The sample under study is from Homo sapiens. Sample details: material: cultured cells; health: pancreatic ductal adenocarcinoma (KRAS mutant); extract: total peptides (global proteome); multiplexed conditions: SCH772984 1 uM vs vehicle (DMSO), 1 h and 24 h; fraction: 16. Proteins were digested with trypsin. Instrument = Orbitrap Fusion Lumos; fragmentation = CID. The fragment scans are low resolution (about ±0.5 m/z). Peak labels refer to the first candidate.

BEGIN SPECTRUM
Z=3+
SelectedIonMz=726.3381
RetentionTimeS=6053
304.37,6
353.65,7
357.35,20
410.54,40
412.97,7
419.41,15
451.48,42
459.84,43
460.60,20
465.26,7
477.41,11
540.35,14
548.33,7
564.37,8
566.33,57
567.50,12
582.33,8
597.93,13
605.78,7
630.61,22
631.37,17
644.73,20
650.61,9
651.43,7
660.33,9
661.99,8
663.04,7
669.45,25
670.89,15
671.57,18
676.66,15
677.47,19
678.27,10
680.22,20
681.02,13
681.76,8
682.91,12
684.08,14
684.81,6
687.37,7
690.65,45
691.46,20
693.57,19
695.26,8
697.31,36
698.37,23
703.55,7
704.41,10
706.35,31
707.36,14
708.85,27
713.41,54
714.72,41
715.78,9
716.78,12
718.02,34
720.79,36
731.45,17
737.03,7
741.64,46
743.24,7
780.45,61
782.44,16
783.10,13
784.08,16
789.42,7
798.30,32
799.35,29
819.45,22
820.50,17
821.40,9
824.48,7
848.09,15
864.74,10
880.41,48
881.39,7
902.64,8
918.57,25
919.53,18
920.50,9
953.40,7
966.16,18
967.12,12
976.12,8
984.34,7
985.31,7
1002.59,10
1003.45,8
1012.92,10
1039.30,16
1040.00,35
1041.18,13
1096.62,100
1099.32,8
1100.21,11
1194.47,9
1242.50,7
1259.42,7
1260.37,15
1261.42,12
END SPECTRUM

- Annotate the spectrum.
  582.33 [y4], 697.31 [y5 +D], 798.30 [y6 +T], 984.34 [y7 +W], 1099.32 [y8 +D], 1259.42 [y9 +C[Carbamidomethyl]], 465.26 [b1 +[TMTpro]-C[Carbamidomethyl]], 706.35 [b3 +LQ], 819.45 [b4 +I], 918.57 [b5 +V], 690.65 [b8(2+) +C[Carbamidomethyl]DW], 1242.50 [y9-NH3], 789.42 [b10-H2O(2+)], 680.22 [y5-NH3 or y10(2+)], 707.36 [b3 iso1], 919.53 [b5 iso1]

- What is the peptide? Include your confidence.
  [TMTpro]-C[Carbamidomethyl]LQIVC[Carbamidomethyl]DWTDYDER, very high, 99%